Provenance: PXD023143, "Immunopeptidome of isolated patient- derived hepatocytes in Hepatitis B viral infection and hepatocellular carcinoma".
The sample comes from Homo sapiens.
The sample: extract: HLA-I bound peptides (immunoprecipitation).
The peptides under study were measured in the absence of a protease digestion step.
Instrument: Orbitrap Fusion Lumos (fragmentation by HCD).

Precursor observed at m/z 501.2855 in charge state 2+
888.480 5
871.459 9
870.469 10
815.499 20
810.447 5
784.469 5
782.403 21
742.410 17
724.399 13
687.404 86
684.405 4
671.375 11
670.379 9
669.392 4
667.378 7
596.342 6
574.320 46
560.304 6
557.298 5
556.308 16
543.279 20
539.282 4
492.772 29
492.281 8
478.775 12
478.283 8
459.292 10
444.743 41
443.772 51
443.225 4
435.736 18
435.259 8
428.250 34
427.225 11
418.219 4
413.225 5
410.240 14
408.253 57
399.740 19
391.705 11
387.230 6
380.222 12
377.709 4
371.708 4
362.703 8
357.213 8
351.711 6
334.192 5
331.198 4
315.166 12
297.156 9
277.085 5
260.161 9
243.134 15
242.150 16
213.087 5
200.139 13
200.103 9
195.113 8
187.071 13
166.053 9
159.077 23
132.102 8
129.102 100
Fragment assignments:
  132.102 y1
  260.161 y2
  331.198 y3
  459.292 y4
  574.320 y5
  687.404 y6
  815.499 y7
  408.253 y7^2+
  443.772 y8^2+
  187.071 b2
  315.166 b3
  428.250 b4
  543.279 b5
  671.375 b6
  742.410 b7
  371.708 b7^2+
  870.469 b8
  435.736 b8^2+
  242.150 y2-H2O
  243.134 y2-NH3
  556.308 y5-H2O
  557.298 y5-NH3
  669.392 y6-H2O
  670.379 y6-NH3
  399.740 y7-NH3^2+
  435.259 y8-NH3^2+
  297.156 b3-H2O
  410.240 b4-H2O
  724.399 b7-H2O
  362.703 b7-H2O^2+
  427.225 b8-NH3^2+
  159.077 a2
  492.281 parent-H2O^2+
  492.772 parent-NH3^2+
  200.103 internal AQ
  200.139 internal AK
  357.213 internal KLD
  443.225 internal DKAQ
Putative peptide: DAKLDKAQI
Assignment confidence: 99%
Molecular formula: C43H76N12O15; Precursor mass error: +1.1 ppm; Share of listed intensity explained: 68%; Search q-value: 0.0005; Observed mass: 1000.556 Da; Order taken from the database: none